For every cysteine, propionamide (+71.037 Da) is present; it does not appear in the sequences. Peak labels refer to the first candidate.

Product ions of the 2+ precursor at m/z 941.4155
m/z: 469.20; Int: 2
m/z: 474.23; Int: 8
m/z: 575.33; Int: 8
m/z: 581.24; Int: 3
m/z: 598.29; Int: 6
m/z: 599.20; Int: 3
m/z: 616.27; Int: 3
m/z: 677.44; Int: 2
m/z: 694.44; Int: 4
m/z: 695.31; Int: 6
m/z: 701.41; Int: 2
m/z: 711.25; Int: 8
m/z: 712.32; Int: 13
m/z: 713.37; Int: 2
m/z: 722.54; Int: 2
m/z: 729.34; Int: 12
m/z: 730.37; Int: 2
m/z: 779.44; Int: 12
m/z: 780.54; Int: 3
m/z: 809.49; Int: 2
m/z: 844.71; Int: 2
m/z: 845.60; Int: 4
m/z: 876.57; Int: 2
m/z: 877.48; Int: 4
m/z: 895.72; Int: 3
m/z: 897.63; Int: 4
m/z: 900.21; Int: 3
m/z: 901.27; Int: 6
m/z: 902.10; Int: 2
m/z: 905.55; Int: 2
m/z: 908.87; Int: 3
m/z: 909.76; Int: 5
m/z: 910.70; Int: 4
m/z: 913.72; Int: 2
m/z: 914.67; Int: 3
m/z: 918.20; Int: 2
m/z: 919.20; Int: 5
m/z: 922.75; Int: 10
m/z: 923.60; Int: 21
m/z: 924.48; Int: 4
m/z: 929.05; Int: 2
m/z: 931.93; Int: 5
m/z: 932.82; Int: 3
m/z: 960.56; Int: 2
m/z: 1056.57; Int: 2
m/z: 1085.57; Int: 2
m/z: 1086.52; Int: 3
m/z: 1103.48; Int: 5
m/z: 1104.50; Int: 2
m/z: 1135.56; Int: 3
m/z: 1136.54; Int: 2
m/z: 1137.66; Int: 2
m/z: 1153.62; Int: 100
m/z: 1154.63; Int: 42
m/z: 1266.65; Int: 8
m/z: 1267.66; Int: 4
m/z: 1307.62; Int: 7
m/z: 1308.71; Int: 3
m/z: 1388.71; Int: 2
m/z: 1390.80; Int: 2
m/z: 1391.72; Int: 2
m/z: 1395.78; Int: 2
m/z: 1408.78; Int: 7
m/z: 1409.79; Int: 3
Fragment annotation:
- 474.23: y4
- 575.33: y5 +T
- 779.44: y7 +GF
- 1056.57: y9 +NY
- 1153.62: y10 +P
- 1266.65: y11 +I
- 1395.78: y12 +E
- 616.27: b5
- 729.34: b6 +I
- 1103.48: b9 +PNY
- 1307.62: b11 +GF
- 1408.78: b12 +T
- 1135.56: y10-H2O
- 469.20: b4-H2O
- 598.29: b5-H2O
- 711.25: b6-H2O
- 712.32: b6-NH3
- 809.49: b7-NH3
- 1085.57: b9-H2O
- 1086.52: b9-NH3
- 1391.72: b12-NH3
- 701.41: a6
- 713.37: b6-NH3 isotope
- 730.37: b6 isotope
- 780.54: y7 isotope
- 1104.50: b9 isotope
- 1154.63: y10 isotope
- 1267.66: y11 isotope
- 1308.71: b11 isotope
- 1409.79: b12 isotope
Candidate: ENNEEIPNYGFTPDSR (0.99)
Elemental formula: C80H116N22O31 | Calculated mass: 1880.8177 Da | Precursor mass error: -0.7 ppm | Matched intensity: 68% | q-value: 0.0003 | Protein match: Peptidase, M20A family (CD630_19720, Q187T4) | Residues: 164-179 | Observed mass: 1880.816 Da | Order not shown by the fragments: E1-E4, N8-Y9, G10-F11, P13-R16

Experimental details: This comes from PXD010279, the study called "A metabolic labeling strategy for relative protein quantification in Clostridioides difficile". Sample species: Clostridioides difficile 630. Sample details: strain: 630Δerm; material: cells; extract: cytosolic protein fraction; medium: brain heart infusion (BHI) complex medium; time: late exponential phase; internal standard: 15N-labelled cells grown on 15N-CDCM. Enzyme: trypsin. Instrument: LTQ Orbitrap Velos (fragmentation by CID). MS2 resolution: low (0.5 m/z tolerance).